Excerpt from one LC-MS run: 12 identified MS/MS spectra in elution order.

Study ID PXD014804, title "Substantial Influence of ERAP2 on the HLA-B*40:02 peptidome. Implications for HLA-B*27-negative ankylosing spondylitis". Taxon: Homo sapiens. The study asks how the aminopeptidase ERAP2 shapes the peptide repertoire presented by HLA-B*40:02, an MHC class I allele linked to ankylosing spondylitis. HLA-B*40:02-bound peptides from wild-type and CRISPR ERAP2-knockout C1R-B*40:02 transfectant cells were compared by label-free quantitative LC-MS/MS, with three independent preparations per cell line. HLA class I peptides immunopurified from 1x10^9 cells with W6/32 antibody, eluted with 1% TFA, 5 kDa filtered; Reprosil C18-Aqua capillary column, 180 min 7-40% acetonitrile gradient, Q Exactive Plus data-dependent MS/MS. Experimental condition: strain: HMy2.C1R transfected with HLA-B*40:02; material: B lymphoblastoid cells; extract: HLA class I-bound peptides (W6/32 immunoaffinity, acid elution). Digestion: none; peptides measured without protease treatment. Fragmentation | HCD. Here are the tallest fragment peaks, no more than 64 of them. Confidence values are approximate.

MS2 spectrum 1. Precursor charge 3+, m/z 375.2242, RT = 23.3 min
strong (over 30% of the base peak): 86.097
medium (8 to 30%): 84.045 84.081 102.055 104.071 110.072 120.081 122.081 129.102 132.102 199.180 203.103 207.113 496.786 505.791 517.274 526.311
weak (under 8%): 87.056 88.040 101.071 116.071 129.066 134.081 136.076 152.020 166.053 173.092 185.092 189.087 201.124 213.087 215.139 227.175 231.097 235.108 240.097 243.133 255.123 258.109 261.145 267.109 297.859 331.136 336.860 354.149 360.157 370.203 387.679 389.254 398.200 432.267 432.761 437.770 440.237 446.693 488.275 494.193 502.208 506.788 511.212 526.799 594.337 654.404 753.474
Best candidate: IEQVKHRTL
How sure: 0.99
Not ruled out: none close
PTMs: none
Monoisotopic mass: 1122.6509 Da
Bond coverage: 7 of 8
Matched peaks: 86.097 (Imm-L/I); 505.791 (y8^2+); 84.045 (Imm-E-H2O); 496.786 (b8^2+); 84.081 (Imm-K-NH3); 110.072 (Imm-H); 132.102 (y1); 102.055 (Imm-E); 526.311 (y4); 215.139 (a2); 432.761 (y7-NH3^2+); 432.267 (y7-H2O^2+); 654.404 (y5); 243.133 (b2); 258.109 (int(EQ)); 488.275 (b8-NH3^2+); 389.254 (y3); 753.474 (y6); 240.097 (int(EQ-H2O)); 101.071 (Imm-Q)

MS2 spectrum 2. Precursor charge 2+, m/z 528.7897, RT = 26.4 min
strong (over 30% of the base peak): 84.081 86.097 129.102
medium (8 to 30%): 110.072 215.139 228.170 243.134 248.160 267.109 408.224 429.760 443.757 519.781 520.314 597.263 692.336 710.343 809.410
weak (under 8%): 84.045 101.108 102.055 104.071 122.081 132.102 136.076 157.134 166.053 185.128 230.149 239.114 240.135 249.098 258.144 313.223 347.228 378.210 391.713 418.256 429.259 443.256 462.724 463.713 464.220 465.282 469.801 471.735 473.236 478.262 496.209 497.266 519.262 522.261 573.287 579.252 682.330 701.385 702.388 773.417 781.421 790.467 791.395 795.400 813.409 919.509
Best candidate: HETQTLVKT
How sure: 0.99
Not ruled out: none close
PTMs: none
Monoisotopic mass: 1055.5611 Da
Bond coverage: 5 of 8
Taxon: Homo sapiens
Matched peaks: 86.097 (Imm-L/I); 84.081 (Imm-K-NH3); 110.072 (Imm-H); 809.410 (b7); 248.160 (y2); 710.343 (b6); 267.109 (b2); 519.781 (p-H2O^2+); 597.263 (b5); 692.336 (b6-H2O); 790.467 (y7); 102.055 (y1-H2O); 919.509 (y8); 239.114 (a2); 781.421 (a7); 579.252 (b5-H2O); 84.045 (Imm-E-H2O); 249.098 (b2-H2O); 230.149 (y2-H2O); 347.228 (y3); 101.108 (Imm-K)

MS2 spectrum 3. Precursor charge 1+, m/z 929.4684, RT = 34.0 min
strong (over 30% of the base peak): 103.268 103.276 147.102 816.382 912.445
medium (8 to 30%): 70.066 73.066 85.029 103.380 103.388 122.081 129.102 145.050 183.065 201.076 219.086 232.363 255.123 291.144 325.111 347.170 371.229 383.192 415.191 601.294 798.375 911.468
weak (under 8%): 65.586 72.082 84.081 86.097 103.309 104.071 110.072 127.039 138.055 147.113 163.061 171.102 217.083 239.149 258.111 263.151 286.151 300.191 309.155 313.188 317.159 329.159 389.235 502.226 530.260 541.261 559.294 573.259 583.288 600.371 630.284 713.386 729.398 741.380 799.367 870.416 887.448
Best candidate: SEERAGAPL
How sure: 0.98
Not ruled out: none close
PTMs: none
Monoisotopic mass: 928.4614 Da
Bond coverage: 5 of 8
Taxon: Homo sapiens
Matched peaks: 912.445 (p-NH3); 911.468 (p-H2O); 798.375 (b8); 70.066 (Imm-P); 86.097 (Imm-L/I); 573.259 (b5); 502.226 (b4); 630.284 (b6); 713.386 (y7); 300.191 (y3); 217.083 (b2)

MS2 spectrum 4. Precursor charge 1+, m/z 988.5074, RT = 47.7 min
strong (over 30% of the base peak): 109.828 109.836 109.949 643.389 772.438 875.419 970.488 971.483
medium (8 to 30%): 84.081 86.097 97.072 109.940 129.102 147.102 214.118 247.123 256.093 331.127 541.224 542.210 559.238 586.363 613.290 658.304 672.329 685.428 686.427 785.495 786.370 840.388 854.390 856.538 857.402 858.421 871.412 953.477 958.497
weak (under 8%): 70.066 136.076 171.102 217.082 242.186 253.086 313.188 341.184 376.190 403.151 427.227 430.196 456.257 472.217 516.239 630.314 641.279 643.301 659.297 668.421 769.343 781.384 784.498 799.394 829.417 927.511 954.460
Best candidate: SEEGLRNAL
How sure: 0.99
Not ruled out: none close
PTMs: none
Monoisotopic mass: 987.4985 Da
Bond coverage: 7 of 8
Taxon: Homo sapiens
Matched peaks: 643.389 (y6); 772.438 (y7); 971.483 (p-NH3); 970.488 (p-H2O); 672.329 (b6); 857.402 (b8); 786.370 (b7); 86.097 (Imm-L/I); 840.388 (b8-NH3); 586.363 (y5); 456.257 (y4-NH3); 217.082 (b2); 516.239 (b5); 829.417 (a8); 403.151 (b4); 769.343 (b7-NH3)

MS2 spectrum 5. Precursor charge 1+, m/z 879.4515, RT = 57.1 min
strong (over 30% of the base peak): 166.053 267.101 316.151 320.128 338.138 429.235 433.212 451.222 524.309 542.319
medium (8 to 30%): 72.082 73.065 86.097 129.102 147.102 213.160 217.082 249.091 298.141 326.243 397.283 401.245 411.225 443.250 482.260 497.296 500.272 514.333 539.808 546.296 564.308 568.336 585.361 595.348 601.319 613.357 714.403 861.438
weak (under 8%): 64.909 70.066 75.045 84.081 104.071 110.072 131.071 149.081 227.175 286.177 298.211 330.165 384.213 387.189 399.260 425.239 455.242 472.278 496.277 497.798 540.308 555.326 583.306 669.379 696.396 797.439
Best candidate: SEVLLATM(ox)
How sure: 0.99
Not ruled out: none close
PTMs: oxidation on M8
Monoisotopic mass: 878.4419 Da
Bond coverage: 6 of 7
Taxon: Homo sapiens
Matched peaks: 429.235 (b4); 316.151 (b3); 267.101 (y2); 542.319 (b5); 320.128 (y3-H2O); 338.138 (y3); 166.053 (y1); 451.222 (y4); 433.212 (y4-H2O); 524.309 (b5-H2O); 411.225 (b4-H2O); 613.357 (b6); 595.348 (b6-H2O); 217.082 (b2); 86.097 (Imm-L/I); 861.438 (p-H2O); 564.308 (y5); 546.296 (y5-H2O); 585.361 (a6); 326.243 (int(VLL)); 213.160 (int(VL)); 72.082 (Imm-V); 249.091 (y2-H2O); 397.283 (int(VLLA)); 714.403 (b7); 696.396 (b7-H2O); 298.211 (int(LLA)); 286.177 (int(LAT)); 227.175 (int(LL)); 399.260 (int(LLAT))

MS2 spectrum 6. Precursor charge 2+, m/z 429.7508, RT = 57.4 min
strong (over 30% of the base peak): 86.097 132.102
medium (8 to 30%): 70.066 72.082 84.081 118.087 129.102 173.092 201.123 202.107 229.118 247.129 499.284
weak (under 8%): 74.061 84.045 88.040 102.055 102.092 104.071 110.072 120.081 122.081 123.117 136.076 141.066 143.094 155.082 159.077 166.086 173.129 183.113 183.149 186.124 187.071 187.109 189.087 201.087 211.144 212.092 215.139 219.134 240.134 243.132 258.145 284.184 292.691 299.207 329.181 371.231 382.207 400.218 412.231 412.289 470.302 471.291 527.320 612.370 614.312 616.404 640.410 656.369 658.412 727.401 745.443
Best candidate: AEKAVIDL
How sure: 0.90
Not ruled out: TGLQVLDL (0.05)
PTMs: none
Monoisotopic mass: 857.4858 Da
Bond coverage: 6 of 7
Taxon: Homo sapiens
Matched peaks (best match): 86.097 (Imm-L/I); 132.102 (y1); 72.082 (Imm-V); 247.129 (y2); 84.081 (Imm-K-NH3); 499.284 (b5); 173.092 (a2); 229.118 (y2-H2O); 727.401 (b7); 400.218 (b4); 612.370 (b6); 201.087 (b2); 102.055 (Imm-E); 658.412 (y6); 412.289 (int(KAVI)); 84.045 (Imm-E-H2O); 640.410 (y6-H2O); 240.134 (int(EK-H2O)); 88.040 (Imm-D); 382.207 (b4-H2O); 258.145 (int(EK)); 471.291 (a5); 299.207 (int(KAV)); 329.181 (b3)

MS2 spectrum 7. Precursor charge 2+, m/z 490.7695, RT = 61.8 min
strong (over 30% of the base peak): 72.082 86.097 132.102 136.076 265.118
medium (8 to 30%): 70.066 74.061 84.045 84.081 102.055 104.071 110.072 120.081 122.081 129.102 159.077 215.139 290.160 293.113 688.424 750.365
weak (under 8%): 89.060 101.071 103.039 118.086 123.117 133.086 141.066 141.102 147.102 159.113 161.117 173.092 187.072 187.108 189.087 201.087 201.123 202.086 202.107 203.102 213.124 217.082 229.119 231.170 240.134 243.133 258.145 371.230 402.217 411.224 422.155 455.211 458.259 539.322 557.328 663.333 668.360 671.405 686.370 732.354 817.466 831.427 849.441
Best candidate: YEEKISVL
How sure: 0.95
Not ruled out: none close
PTMs: none
Monoisotopic mass: 979.5226 Da
Bond coverage: 6 of 7
Taxon: Homo sapiens
Matched peaks: 86.097 (Imm-L/I); 136.076 (Imm-Y); 132.102 (y1); 72.082 (Imm-V); 265.118 (a2); 84.081 (Imm-K-NH3); 293.113 (b2); 688.424 (y6); 102.055 (Imm-E); 84.045 (Imm-E-H2O); 750.365 (b6); 817.466 (y7); 240.134 (int(EK-H2O)); 231.170 (y2); 849.441 (b7); 371.230 (int(EKI)); 732.354 (b6-H2O); 201.123 (int(IS)); 258.145 (int(EK)); 187.108 (int(SV)); 663.333 (b5); 831.427 (b7-H2O); 159.113 (int(SV-CO)); 458.259 (int(EKIS)); 422.155 (b3)

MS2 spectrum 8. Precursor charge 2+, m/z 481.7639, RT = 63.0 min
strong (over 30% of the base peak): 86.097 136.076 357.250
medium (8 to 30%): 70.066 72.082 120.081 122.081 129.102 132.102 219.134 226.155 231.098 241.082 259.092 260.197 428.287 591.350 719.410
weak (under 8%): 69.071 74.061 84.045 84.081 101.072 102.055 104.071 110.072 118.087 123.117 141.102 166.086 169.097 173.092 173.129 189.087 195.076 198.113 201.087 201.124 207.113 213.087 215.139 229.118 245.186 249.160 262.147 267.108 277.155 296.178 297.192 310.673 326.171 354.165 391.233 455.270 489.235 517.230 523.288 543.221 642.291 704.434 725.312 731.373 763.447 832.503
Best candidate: EEIYAPKL
How sure: 0.99
Not ruled out: none close
PTMs: none
Monoisotopic mass: 961.5120 Da
Bond coverage: 6 of 7
Taxon: Homo sapiens
Matched peaks: 86.097 (Imm-L/I); 357.250 (y3); 136.076 (Imm-Y); 591.350 (y5); 132.102 (y1); 428.287 (y4); 226.155 (int(PK)); 259.092 (b2); 231.098 (a2); 70.066 (Imm-P); 241.082 (b2-H2O); 260.197 (y2); 102.055 (a1); 704.434 (y6); 354.165 (b3-H2O); 84.045 (Imm-E-H2O); 84.081 (Imm-K-NH3); 249.160 (int(IY-CO)); 297.192 (int(APK)); 169.097 (int(AP)); 517.230 (b4-H2O); 296.178 (y5^2+); 277.155 (int(IY)); 141.102 (int(AP-CO))

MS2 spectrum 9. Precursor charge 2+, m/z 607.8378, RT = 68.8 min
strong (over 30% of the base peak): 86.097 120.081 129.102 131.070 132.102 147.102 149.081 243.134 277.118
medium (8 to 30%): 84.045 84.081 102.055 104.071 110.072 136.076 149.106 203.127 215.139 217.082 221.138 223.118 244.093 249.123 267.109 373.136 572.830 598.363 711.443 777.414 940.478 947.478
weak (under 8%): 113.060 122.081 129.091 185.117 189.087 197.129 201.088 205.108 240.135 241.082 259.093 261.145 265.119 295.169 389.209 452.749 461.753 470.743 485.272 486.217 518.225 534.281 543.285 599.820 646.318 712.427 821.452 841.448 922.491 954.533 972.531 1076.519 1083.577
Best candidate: LEKNLINEEL
How sure: 0.85
Not ruled out: TIRNIINEEI (0.15)
PTMs: none
Monoisotopic mass: 1213.6554 Da
Bond coverage: 6 of 9
Taxon: Homo sapiens
Matched peaks (best match): 86.097 (Imm-L/I); 243.134 (b2); 132.102 (y1); 102.055 (Imm-E); 84.081 (Imm-K-NH3); 215.139 (a2); 711.443 (b6); 84.045 (Imm-E-H2O); 598.363 (b5); 373.136 (int(NEE)); 954.533 (b8); 972.531 (y8); 485.272 (b4); 1083.577 (b9); 261.145 (y2); 486.217 (y4-H2O)

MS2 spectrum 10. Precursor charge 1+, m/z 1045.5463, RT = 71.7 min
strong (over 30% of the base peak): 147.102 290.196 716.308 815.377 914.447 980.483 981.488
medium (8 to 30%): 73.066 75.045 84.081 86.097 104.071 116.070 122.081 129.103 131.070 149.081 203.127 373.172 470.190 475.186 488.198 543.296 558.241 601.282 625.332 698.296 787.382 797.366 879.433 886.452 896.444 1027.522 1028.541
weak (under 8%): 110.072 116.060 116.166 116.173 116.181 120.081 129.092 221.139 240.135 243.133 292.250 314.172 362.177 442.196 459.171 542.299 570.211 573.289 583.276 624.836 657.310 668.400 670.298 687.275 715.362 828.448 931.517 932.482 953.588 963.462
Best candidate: KEDDLDVVL
How sure: 0.99
Not ruled out: none close
PTMs: none
Monoisotopic mass: 1044.5339 Da
Bond coverage: 6 of 8
Taxon: Homo sapiens
Matched peaks: 914.447 (b8); 815.377 (b7); 716.308 (b6); 601.282 (b5); 488.198 (b4); 84.081 (Imm-K-NH3); 1027.522 (p-H2O); 787.382 (a7); 86.097 (Imm-L/I); 698.296 (b6-H2O); 797.366 (b7-H2O); 886.452 (a8); 373.172 (b3); 470.190 (b4-H2O); 459.171 (int(DDLD)); 314.172 (int(DVV)); 573.289 (a5); 583.276 (b5-H2O)

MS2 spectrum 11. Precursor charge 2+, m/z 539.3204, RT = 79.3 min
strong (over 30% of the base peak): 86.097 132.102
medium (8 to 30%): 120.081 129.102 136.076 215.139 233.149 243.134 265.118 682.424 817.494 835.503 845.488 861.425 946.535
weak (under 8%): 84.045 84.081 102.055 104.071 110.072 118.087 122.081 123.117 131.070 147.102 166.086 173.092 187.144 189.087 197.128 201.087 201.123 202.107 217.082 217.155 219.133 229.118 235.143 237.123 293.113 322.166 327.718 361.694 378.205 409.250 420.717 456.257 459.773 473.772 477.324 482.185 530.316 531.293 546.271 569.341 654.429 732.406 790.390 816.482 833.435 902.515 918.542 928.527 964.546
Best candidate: LEGRLIYTL
How sure: 0.99
Not ruled out: none close
PTMs: none
Monoisotopic mass: 1076.6230 Da
Bond coverage: 7 of 8
Taxon: Homo sapiens
Matched peaks: 86.097 (Imm-L/I); 132.102 (y1); 233.149 (y2); 136.076 (Imm-Y); 845.488 (b7); 215.139 (a2); 682.424 (b6); 243.134 (b2); 835.503 (y7); 946.535 (b8); 265.118 (int(YT)); 817.494 (y7-H2O); 102.055 (Imm-E); 409.250 (y7-H2O^2+); 964.546 (y8); 237.123 (int(YT-CO)); 569.341 (b5); 654.429 (a6); 530.316 (p-H2O^2+); 928.527 (b8-H2O); 84.045 (Imm-E-H2O); 378.205 (y3-H2O); 456.257 (b4); 918.542 (a8); 473.772 (b8^2+)

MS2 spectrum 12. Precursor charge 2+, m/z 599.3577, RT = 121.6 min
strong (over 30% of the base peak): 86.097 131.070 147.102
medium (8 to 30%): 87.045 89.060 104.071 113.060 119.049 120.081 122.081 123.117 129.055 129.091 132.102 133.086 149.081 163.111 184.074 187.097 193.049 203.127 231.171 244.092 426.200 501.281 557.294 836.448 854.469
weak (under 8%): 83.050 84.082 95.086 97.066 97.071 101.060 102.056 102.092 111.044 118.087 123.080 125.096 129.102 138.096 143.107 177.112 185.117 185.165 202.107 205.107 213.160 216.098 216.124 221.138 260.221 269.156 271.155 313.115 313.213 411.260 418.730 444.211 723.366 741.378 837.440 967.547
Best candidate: NESLLPSILVL
How sure: 0.99
Not ruled out: none close
PTMs: none
Monoisotopic mass: 1196.7016 Da
Bond coverage: 7 of 10
Taxon: Homo sapiens
Matched peaks: 86.097 (Imm-L/I); 132.102 (y1); 231.171 (y2); 854.469 (b8); 836.448 (b8-H2O); 557.294 (b5); 426.200 (b4-H2O); 244.092 (b2); 444.211 (b4); 411.260 (int(SLLP)); 837.440 (b8-NH3); 723.366 (b7-H2O); 213.160 (y2-H2O); 216.098 (a2); 102.056 (Imm-E); 313.115 (b3-H2O); 741.378 (b7); 967.547 (b9)